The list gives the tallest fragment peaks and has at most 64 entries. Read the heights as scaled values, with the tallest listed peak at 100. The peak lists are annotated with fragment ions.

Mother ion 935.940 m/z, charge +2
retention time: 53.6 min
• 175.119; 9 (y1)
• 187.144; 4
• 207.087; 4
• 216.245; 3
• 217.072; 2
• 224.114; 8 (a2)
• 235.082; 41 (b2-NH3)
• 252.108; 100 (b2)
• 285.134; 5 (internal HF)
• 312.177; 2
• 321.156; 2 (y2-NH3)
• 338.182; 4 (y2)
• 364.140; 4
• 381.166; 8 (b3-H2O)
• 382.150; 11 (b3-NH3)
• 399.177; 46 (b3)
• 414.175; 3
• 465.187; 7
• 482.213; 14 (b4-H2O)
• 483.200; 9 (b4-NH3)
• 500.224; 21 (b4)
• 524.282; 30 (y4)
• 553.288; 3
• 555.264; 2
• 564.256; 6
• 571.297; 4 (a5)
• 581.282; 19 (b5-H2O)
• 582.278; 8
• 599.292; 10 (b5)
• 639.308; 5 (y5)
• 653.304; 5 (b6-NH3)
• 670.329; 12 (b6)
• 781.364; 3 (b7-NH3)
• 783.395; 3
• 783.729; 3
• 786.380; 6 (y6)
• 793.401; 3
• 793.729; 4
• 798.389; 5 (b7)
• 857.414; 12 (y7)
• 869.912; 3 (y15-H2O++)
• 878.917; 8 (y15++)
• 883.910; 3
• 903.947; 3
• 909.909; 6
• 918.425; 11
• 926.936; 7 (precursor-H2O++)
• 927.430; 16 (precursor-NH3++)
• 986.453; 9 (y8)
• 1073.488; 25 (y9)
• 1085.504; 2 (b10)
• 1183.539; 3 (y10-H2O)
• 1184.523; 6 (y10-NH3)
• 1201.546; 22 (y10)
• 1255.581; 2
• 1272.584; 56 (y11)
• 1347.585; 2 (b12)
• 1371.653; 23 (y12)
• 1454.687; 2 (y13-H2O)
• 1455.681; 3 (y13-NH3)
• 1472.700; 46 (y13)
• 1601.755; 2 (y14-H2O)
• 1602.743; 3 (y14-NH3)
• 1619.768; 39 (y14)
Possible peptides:
1) NHFTVAQSEAFDSVYR [99%]
Modified residues: none
Elemental formula: C83H119N23O27
Explained intensity: 89%
Backbone bonds with an ion: 14 of 15
Protein match: Sulfotransferase 2B1 (Sult2b1, O35400)
Protein positions: 280-295
Observed mass: 1869.865 Da

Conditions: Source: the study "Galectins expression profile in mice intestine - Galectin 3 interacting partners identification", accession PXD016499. Organism of origin: Mus musculus. Experimental condition: strain: C57BL/6; material: jejunum enterocytes. The sample was digested using trypsin. The method of fragmentation was HCD.